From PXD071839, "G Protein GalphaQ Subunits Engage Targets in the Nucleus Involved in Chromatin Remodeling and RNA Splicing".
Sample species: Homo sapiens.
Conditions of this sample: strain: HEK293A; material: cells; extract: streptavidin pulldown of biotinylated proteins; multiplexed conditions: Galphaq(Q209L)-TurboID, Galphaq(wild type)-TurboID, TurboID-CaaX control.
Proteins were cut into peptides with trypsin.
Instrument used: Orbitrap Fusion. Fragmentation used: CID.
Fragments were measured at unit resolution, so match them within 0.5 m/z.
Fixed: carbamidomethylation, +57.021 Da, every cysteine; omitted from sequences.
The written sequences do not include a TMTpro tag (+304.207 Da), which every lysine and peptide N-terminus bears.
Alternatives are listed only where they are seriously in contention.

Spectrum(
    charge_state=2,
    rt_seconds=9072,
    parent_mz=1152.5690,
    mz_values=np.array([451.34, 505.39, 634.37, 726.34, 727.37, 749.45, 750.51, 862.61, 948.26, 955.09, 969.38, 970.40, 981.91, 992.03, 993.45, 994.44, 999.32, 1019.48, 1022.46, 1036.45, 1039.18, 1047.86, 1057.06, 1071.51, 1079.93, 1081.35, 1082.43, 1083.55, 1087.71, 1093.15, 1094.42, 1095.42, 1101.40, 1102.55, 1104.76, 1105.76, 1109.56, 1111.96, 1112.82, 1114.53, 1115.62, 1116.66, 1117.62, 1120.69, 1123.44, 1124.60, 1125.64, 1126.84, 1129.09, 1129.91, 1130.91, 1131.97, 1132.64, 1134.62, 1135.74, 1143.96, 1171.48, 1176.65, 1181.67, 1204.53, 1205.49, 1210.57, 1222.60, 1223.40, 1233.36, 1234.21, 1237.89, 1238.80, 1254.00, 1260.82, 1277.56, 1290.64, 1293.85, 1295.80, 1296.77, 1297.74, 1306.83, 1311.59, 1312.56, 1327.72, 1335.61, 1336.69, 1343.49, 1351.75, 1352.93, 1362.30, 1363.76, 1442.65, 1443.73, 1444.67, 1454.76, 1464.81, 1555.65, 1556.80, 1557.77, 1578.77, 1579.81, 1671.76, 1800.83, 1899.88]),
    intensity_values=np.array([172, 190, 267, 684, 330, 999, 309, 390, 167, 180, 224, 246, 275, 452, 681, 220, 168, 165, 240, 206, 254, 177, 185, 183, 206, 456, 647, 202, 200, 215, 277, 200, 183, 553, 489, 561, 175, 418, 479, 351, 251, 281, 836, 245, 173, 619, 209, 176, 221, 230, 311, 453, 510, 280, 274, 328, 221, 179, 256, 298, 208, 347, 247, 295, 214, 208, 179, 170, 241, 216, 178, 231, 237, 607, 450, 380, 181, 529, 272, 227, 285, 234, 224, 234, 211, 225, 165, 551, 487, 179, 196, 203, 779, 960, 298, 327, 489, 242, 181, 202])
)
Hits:
#1 TVEDIMTQLQDCFMIR (prob. 0.99)
Mods: only the fixed ones; Elemental formula: C92[13C]7H163N23[15N]2O31S3; Calculated mass: 2303.1285 Da; Error: -2.2 ppm; Intensity explained: 33%; Order not fixed by the main ion series: T1-V2, Q10-D11, C12-R16
Annotated peaks:
505.39	b2
634.37	b3
726.34	y5
727.37	y5 iso1
749.45	b4
750.51	b4 iso1
862.61	b5
969.38	y7
993.45	b6
994.44	b6 iso1
1082.43	y8
1083.55	y8 iso1
1094.42	b7
1095.42	b7 iso1
1143.96	precursor-H2O++
1204.53	b8-H2O
1205.49	b8-H2O iso1
1210.57	y9
1222.60	b8
1311.59	y10
1312.56	y10 iso1
1335.61	b9
1336.69	b9 iso1
1442.65	y11
1443.73	y11 iso1
1555.65	y12
1578.77	b11